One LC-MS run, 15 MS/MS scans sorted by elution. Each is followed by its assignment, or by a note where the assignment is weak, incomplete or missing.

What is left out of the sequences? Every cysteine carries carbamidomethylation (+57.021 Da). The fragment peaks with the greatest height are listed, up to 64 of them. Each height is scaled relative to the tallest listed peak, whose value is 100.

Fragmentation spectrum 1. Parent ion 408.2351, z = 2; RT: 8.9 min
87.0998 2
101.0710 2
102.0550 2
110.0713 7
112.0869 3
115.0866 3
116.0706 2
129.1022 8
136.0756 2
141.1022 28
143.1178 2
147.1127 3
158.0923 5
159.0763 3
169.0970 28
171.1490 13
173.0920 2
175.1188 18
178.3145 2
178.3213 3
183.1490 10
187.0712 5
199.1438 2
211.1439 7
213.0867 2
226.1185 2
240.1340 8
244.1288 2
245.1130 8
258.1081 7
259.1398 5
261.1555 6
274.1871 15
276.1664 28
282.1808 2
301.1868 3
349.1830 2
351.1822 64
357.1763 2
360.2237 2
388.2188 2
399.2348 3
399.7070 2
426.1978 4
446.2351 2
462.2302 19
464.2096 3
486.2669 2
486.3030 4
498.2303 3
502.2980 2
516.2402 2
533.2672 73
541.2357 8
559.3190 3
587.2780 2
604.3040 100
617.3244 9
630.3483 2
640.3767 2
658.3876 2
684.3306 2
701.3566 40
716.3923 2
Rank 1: VVDAAVNK, probability 85%
Mods: none; Elemental formula: C35H62N10O12
Peak labels:
147.11 → y1
261.16 → y2
360.22 → y3
502.30 → y5
617.32 → y6
716.39 → y7
199.14 → b2
129.10 → y1-H2O
244.13 → y2-NH3
171.15 → a2
Likely also present: IPAAGETR, charge 2, m/z 407.72; its peaks: y1 175.12, b2 211.14, y2 276.17, b3 282.18, y4 462.23, y5 533.27, y6 604.30, y7 701.36

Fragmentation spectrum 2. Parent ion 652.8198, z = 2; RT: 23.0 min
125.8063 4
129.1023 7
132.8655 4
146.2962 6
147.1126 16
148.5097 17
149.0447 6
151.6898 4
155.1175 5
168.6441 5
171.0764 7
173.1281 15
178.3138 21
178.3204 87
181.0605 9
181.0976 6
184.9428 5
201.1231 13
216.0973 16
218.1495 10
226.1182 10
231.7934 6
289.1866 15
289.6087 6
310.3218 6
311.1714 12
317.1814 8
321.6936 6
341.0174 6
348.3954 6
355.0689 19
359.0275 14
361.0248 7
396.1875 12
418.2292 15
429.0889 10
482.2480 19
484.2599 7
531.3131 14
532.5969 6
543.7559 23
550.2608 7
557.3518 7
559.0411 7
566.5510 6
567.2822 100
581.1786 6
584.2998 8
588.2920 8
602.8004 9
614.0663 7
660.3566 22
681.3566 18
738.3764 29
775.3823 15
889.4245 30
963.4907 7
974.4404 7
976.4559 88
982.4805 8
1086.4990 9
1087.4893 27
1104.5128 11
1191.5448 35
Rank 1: LSQSNDELEAAK, probability 99%
Mods: none; Elemental formula: C53H89N15O23
Peak labels:
147.11 → y1
218.15 → y2
289.19 → y3
418.23 → y4
531.31 → y5
660.36 → y6
775.38 → y7
889.42 → y8
976.46 → y9
1104.51 → y10
1191.54 → y11
201.12 → b2
1087.49 → b10
129.10 → y1-H2O
1086.50 → y10-H2O
543.76 → y10-H2O++
311.17 → b3-H2O
173.13 → a2

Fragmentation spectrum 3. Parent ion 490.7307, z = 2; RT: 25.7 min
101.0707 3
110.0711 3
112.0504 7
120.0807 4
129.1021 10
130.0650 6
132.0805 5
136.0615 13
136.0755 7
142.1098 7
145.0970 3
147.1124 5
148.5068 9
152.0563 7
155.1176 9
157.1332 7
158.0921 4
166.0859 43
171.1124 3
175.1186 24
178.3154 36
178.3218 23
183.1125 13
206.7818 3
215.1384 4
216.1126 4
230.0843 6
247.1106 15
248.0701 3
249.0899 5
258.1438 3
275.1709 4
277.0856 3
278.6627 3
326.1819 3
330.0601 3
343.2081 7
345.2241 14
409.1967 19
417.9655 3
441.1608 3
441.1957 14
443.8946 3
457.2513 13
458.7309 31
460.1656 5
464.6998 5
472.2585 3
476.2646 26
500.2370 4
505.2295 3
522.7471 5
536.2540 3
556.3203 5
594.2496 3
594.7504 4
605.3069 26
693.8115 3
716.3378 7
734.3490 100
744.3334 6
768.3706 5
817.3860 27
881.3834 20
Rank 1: VM(ox)EEMGLR, probability 99%
Mods: oxidation on M2; Elemental formula: C39H69N11O14S2
Peak labels:
175.12 → y1
345.22 → y3
476.26 → y4
605.31 → y5
734.35 → y6
881.38 → y7
441.20 → y7++
247.11 → b2
158.09 → y1-NH3
716.34 → y6-H2O
817.39 → y7-CH4SO
409.20 → y7-CH4SO++
183.11 → b2-CH4SO
458.73 → precursor-CH4SO++

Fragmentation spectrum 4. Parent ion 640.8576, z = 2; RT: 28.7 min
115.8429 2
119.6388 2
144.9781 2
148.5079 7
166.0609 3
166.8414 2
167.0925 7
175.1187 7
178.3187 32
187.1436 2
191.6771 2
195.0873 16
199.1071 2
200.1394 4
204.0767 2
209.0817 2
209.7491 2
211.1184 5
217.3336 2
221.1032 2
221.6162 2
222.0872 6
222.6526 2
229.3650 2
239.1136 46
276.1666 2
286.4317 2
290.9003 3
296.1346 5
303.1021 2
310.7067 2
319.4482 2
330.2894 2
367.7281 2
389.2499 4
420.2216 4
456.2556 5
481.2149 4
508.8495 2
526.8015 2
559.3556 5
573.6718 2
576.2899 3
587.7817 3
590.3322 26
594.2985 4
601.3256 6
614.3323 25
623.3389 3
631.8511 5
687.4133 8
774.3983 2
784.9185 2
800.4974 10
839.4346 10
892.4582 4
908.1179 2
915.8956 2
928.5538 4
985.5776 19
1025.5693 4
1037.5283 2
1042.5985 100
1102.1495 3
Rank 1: THGGQIQAVLTR, probability 99%
Mods: none; Elemental formula: C54H93N19O17
Peak labels:
175.12 → y1
276.17 → y2
389.25 → y3
559.36 → y5
687.41 → y6
800.50 → y7
928.55 → y8
985.58 → y9
1042.60 → y10
590.33 → y11++
239.11 → b2
296.13 → b3
481.21 → b5
594.30 → b6
892.46 → b9
1025.57 → y10-NH3
221.10 → b2-H2O
576.29 → b6-H2O
211.12 → a2
631.85 → precursor-H2O++
167.09 → HG-CO internal
195.09 → HG internal

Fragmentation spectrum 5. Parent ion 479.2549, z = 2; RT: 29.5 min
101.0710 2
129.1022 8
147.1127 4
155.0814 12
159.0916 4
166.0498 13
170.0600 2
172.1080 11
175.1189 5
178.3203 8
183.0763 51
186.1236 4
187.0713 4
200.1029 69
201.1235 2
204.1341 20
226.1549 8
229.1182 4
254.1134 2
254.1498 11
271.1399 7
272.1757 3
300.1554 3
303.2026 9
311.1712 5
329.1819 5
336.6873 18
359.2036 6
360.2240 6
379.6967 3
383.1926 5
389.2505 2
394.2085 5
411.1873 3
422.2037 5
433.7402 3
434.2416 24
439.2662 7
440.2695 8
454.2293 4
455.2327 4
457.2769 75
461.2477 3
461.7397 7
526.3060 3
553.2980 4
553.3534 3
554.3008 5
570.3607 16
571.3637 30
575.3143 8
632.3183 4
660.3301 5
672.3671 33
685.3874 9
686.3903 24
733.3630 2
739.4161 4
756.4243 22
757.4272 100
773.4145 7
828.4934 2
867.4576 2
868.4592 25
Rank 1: ADVPGETLR, probability 90%
Mods: none; Elemental formula: C40H68N12O15
Peak labels:
175.12 → y1
389.25 → y3
575.31 → y5
672.37 → y6
336.69 → y6++
187.07 → b2
383.19 → b4
868.46 → y8-H2O
422.20 → b5-H2O

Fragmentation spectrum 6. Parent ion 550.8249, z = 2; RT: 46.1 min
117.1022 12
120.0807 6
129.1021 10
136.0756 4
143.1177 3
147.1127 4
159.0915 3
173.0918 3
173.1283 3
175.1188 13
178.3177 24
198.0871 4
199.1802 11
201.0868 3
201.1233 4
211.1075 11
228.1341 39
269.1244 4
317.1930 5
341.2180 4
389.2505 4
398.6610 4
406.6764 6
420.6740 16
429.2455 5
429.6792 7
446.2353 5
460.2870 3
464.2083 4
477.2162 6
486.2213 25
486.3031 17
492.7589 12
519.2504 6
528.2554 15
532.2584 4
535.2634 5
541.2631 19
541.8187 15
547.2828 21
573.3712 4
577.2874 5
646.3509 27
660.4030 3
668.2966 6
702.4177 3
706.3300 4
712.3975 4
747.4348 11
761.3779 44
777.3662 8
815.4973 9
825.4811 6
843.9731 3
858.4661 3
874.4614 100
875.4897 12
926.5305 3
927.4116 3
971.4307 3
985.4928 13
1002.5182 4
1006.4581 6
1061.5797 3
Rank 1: ERLELALTR, probability 90%
Mods: none; Elemental formula: C47H85N15O15
Peak labels:
175.12 → y1
389.25 → y3
460.29 → y4
573.37 → y5
702.42 → y6
815.50 → y7
486.30 → y8++
712.40 → b6
825.48 → b7
926.53 → b8
269.12 → b2-NH3
541.82 → precursor-H2O++
Likely also present: VQLDVTEAAR, charge 2, m/z 551.30; its peaks: b2 228.13, y3 317.19, b3 341.22, y4 446.24, y5 547.28, y6 646.35, y7 761.38, y8 874.46, y9 1002.52

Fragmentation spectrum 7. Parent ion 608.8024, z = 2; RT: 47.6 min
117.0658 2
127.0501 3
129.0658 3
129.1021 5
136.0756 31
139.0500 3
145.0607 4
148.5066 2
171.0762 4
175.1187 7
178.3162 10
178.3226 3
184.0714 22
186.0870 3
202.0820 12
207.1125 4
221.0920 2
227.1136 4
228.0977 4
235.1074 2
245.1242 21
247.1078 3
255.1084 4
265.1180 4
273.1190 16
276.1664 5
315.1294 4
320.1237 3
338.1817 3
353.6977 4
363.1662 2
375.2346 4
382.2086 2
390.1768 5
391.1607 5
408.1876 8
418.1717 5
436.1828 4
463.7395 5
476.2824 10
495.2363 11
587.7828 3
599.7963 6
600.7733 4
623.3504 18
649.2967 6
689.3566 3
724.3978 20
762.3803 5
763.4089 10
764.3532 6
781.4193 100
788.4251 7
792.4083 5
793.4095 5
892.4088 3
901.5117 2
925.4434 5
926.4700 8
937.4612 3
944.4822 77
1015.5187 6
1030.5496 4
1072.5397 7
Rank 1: GSGAYGTFTVTR, probability 99%
Mods: none; Elemental formula: C53H81N15O18
Peak labels:
175.12 → y1
276.17 → y2
375.23 → y3
476.28 → y4
623.35 → y5
724.40 → y6
781.42 → y7
944.48 → y8
1015.52 → y9
1072.54 → y10
145.06 → b2
202.08 → b3
273.12 → b4
436.18 → b5
353.70 → y6-H2O++
763.41 → y7-H2O
382.21 → y7-H2O++
926.47 → y8-H2O
463.74 → y8-H2O++
127.05 → b2-H2O
184.07 → b3-H2O
255.11 → b4-H2O
418.17 → b5-H2O
117.07 → a2
245.12 → a4
408.19 → a5
599.80 → precursor-H2O++
129.07 → GA internal
207.11 → AY-CO internal
221.09 → YG internal
235.11 → AY internal
136.08 → imm Y

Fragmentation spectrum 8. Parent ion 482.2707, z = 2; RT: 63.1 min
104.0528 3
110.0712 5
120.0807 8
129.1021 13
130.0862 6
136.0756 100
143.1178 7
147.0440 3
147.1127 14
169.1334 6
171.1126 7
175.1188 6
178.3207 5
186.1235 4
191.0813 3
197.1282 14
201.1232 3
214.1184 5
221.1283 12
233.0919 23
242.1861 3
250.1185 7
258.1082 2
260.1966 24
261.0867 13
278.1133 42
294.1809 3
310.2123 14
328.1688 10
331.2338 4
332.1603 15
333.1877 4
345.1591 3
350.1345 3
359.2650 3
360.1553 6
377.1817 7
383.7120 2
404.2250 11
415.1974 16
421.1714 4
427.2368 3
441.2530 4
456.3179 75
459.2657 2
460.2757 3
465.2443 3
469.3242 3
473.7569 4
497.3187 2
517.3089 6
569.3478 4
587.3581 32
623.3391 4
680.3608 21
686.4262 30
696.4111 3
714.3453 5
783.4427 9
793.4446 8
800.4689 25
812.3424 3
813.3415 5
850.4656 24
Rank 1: (ac)-KIRFDSR, probability 20%; alternatively IGGLVFSDR, probability 15%
More than one peptide fits the precursor and some of the fragments.
Peak labels, assuming the first:
175.12 → y1
377.18 → y3
680.36 → y5
793.44 → y6
171.11 → b1
587.36 → b4
360.16 → y3-NH3
332.16 → y5-NH3++
569.35 → b4-H2O
143.12 → a1
473.76 → precursor-NH3++
120.08 → imm F

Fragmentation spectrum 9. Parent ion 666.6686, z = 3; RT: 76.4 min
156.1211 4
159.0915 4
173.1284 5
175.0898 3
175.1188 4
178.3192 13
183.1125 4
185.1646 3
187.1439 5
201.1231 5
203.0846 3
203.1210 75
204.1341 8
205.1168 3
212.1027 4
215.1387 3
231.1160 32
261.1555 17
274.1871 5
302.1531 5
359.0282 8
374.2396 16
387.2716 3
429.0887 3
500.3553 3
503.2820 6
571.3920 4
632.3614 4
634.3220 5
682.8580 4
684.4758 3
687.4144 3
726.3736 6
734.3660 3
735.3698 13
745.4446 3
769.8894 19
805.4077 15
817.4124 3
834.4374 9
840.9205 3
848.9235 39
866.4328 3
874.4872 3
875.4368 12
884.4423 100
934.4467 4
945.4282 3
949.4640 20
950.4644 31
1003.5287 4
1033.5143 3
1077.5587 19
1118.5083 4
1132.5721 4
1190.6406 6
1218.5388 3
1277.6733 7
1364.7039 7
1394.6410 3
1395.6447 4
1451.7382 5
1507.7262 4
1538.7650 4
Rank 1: VMASASSSSLKDVTMELGGK, probability 99%
Mods: none; Elemental formula: C82H144N22O31S2
Peak labels:
204.13 → y2
261.16 → y3
374.24 → y4
503.28 → y5
634.32 → y6
735.37 → y7
834.44 → y8
949.46 → y9
1077.56 → y10
1190.64 → y11
1277.67 → y12
1364.70 → y13
682.86 → y13++
1451.74 → y14
726.37 → y14++
1538.77 → y15
769.89 → y15++
805.41 → y16++
848.92 → y17++
884.44 → y18++
231.12 → b2
302.15 → b3
817.41 → y8-NH3
875.44 → y18-H2O++
203.12 → a2
173.13 → SL-CO internal
175.09 → MA-CO internal
183.11 → SL-H2O internal
201.12 → SL internal
203.08 → MA internal

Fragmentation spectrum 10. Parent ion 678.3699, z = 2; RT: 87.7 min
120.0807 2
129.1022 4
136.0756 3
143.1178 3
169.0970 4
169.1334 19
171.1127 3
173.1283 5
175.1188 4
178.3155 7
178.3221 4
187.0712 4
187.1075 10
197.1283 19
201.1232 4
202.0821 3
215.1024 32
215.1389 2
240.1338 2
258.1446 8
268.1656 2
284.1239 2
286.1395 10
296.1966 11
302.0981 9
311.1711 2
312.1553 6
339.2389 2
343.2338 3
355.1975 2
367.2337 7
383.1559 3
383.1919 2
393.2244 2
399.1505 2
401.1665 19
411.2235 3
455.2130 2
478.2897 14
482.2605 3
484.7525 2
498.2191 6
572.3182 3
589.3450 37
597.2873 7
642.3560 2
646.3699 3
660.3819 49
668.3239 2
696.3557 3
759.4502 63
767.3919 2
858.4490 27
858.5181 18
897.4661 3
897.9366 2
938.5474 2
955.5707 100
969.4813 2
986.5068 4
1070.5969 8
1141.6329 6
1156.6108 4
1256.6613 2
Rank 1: VDADPVVAPVFAR, probability 99%
Mods: none; Elemental formula: C62H98N16O18
Peak labels:
175.12 → y1
393.22 → y3
589.35 → y5
660.38 → y6
759.45 → y7
858.52 → y8
955.57 → y9
478.29 → y9++
1070.60 → y10
1141.63 → y11
1256.66 → y12
215.10 → b2
286.14 → b3
401.17 → b4
498.22 → b5
597.29 → b6
696.36 → b7
767.39 → b8
572.32 → y5-NH3
938.55 → y9-NH3
383.16 → b4-H2O
187.11 → a2
258.14 → a3
143.12 → VA-CO internal
169.10 → AP internal
169.13 → PV-CO internal
171.11 → VA internal
187.07 → DA internal
197.13 → PV internal
268.17 → VAP internal
284.12 → ADP internal
296.20 → PVV internal
302.10 → DAD internal
312.16 → DPV internal
367.23 → PVVA internal
383.19 → ADPV internal
399.15 → DADP internal
411.22 → DPVV internal
120.08 → imm F

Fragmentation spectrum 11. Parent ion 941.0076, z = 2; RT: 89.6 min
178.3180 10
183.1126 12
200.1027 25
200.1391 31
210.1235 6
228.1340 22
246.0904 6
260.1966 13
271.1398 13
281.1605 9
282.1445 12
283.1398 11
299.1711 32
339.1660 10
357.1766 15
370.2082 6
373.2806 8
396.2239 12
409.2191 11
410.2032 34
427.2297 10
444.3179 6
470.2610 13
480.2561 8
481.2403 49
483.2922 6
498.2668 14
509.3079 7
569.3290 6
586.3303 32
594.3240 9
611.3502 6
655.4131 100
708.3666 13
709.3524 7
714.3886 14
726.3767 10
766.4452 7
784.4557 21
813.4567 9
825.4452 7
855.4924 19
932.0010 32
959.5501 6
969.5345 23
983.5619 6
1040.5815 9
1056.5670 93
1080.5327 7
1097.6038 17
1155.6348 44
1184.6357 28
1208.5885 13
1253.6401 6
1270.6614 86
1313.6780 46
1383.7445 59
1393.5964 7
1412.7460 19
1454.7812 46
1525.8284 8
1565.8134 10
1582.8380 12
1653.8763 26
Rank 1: EVAQALNVSNAEPNAILK, probability 98%
Mods: none; Elemental formula: C81H137N23O28
Peak labels:
260.20 → y2
373.28 → y3
444.32 → y4
655.41 → y6
784.46 → y7
855.49 → y8
969.53 → y9
1056.57 → y10
1155.63 → y11
726.38 → b7
825.45 → b8
766.45 → y7-H2O
282.14 → b3-H2O
410.20 → b4-H2O
481.24 → b5-H2O
594.32 → b6-H2O
708.37 → b7-H2O
709.35 → b7-NH3
1080.53 → b11-NH3
1208.59 → b12-H2O
932.00 → precursor-H2O++
200.10 → AQ internal
200.14 → LN-CO internal
228.13 → LN internal
271.14 → AQA internal
283.14 → PNA internal
299.17 → VAQ internal
370.21 → VAQA internal
396.22 → PNAI internal
427.23 → QALN internal
509.31 → PNAIL internal

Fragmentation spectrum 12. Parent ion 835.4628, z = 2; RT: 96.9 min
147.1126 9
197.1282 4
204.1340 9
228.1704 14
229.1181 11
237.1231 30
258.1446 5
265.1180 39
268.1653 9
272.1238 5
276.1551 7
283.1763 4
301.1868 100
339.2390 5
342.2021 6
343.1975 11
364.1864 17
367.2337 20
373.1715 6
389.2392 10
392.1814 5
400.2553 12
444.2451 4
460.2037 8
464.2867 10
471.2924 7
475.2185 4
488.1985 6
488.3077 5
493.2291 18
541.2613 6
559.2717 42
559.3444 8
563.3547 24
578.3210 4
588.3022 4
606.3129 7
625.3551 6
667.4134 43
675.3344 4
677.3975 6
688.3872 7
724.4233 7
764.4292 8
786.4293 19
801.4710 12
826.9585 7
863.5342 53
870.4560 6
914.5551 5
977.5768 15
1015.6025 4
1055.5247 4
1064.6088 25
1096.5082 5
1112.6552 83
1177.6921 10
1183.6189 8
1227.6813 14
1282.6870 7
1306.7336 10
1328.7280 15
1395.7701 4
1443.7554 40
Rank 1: TYVELSNPVPVAVPGK, probability 99%
Mods: none; Elemental formula: C77H124N18O23
Peak labels:
147.11 → y1
204.13 → y2
301.19 → y3
400.26 → y4
471.29 → y5
667.41 → y7
863.53 → y9
977.58 → y10
1064.61 → y11
1177.69 → y12
1306.73 → y13
265.12 → b2
364.19 → b3
493.23 → b4
606.31 → b5
283.18 → y3-H2O
475.22 → b4-H2O
588.30 → b5-H2O
675.33 → b6-H2O
237.12 → a2
578.32 → a5
197.13 → PV internal
229.12 → VE internal
268.17 → PVA internal
342.20 → VEL internal
367.23 → VPVA internal
392.18 → YVE internal
464.29 → PVPVA internal
563.35 → PVPVAV internal
Likely also present: VKDTDPTILEAVLEK, charge 2, m/z 835.97; its peaks: b2 228.17, y2 276.16, b3 343.20, y3 389.24, b4 444.25, y4 488.31, b5 559.27, y5 559.34, y6 688.39, y7 801.47, b8 870.46, y8 914.56, y9 1015.60, y10 1112.66, b11 1183.62, y11 1227.68, b12 1282.69, y12 1328.73, b13 1395.77, y13 1443.76

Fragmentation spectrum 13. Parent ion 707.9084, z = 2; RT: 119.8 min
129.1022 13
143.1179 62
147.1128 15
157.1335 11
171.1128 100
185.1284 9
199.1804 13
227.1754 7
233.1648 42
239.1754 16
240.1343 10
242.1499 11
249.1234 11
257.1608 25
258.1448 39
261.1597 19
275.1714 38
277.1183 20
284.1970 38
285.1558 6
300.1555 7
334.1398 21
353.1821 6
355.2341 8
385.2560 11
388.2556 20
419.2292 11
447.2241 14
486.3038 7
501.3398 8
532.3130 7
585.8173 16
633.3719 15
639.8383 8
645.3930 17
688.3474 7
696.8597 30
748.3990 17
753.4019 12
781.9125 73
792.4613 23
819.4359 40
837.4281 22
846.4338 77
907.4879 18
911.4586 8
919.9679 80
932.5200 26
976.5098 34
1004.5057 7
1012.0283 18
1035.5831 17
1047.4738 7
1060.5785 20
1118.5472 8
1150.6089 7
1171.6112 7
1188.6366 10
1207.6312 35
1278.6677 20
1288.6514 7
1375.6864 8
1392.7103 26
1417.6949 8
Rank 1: LLQQLADFTPLR, probability 90%
Mods: none; Elemental formula: C65H107N17O18
Peak labels:
385.26 → y3
486.30 → y4
633.37 → y5
748.40 → y6
819.44 → y7
932.52 → y8
1060.58 → y9
1188.64 → y10
227.18 → b2
355.23 → b3
1171.61 → y10-NH3
585.82 → y10-H2O++
199.18 → a2

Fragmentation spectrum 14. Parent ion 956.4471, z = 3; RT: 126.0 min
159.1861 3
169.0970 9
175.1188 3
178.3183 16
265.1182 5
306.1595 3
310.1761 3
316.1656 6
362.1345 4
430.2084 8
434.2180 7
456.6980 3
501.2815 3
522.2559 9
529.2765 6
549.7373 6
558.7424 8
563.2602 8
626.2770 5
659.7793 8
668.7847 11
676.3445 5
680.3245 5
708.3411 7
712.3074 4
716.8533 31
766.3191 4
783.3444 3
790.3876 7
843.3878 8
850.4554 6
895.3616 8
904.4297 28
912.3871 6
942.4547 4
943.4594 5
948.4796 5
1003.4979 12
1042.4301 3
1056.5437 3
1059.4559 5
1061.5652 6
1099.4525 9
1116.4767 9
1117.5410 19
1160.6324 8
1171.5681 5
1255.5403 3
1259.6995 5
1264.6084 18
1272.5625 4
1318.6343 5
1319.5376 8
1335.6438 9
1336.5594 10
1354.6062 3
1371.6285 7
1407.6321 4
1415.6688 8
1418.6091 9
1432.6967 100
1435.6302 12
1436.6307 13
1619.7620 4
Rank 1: QM(ox)LDHAAEFGYGVPAFNVNNLEQMR, probability 99%
Mods: oxidation on M2; Elemental formula: C125H187N35O39S2
Peak labels:
175.12 → y1
306.16 → y2
434.22 → y3
563.26 → y4
676.34 → y5
790.39 → y6
904.43 → y7
1003.50 → y8
1117.54 → y9
1264.61 → y10
1335.64 → y11
1432.70 → y12
716.85 → y12++
712.31 → b6
783.34 → b7
912.39 → b8
456.70 → b8++
1059.46 → b9
1116.48 → b10
558.74 → b10++
1336.56 → b12
668.78 → b12++
1435.63 → b13
1415.67 → y12-NH3
708.34 → y12-NH3++
766.32 → b7-NH3
895.36 → b8-NH3
1042.43 → b9-NH3
1099.45 → b10-NH3
549.74 → b10-H2O++
1272.56 → b12-CH4SO
1319.54 → b12-NH3
659.78 → b12-H2O++
1371.63 → b13-CH4SO
1418.61 → b13-NH3
1407.63 → a13
169.10 → PA internal
316.17 → PAF internal
430.21 → PAFN internal
529.28 → PAFNV internal
1436.63 → b13 isotope

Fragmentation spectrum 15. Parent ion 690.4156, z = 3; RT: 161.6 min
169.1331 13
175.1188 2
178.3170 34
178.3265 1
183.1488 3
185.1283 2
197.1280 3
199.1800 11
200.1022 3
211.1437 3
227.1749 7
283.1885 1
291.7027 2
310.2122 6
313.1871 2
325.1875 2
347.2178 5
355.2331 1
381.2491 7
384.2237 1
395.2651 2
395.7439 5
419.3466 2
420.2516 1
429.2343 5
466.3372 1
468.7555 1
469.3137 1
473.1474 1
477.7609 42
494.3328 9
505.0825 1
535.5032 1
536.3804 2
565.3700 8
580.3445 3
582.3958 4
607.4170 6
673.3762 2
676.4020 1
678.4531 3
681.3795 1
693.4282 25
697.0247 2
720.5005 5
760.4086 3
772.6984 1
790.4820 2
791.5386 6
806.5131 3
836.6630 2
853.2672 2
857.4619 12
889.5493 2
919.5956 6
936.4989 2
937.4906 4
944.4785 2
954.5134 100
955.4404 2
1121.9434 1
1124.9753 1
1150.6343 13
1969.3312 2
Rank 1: LLPLVALAQPVPPSAQLWR, probability 99%
Mods: none; Elemental formula: C99H161N25O23
Peak labels:
175.12 → y1
673.38 → y5
760.41 → y6
857.46 → y7
429.23 → y7++
954.51 → y8
477.76 → y8++
1150.63 → y10
227.17 → b2
536.38 → b5
607.42 → b6
720.50 → b7
791.54 → b8
919.60 → b9
936.50 → y8-H2O
937.49 → y8-NH3
468.76 → y8-H2O++
199.18 → a2
169.13 → PV-CO internal
183.15 → LP-CO internal
185.13 → AL internal
197.13 → PV internal
200.10 → AQ internal
211.14 → LP internal
310.21 → PLV internal
313.19 → LAQ internal
325.19 → QPV internal
355.23 → VALA internal
381.25 → PLVA internal
384.22 → ALAQ internal
494.33 → PLVAL internal
565.37 → PLVALA internal

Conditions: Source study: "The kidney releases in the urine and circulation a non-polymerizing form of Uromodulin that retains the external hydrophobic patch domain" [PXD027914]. Sample conditions: organism: Homo sapiens; method: Orbitrap Fusion Lumos, trypsin digest, EThcD. The sample was digested using trypsin. Fragmentation technique: HCD.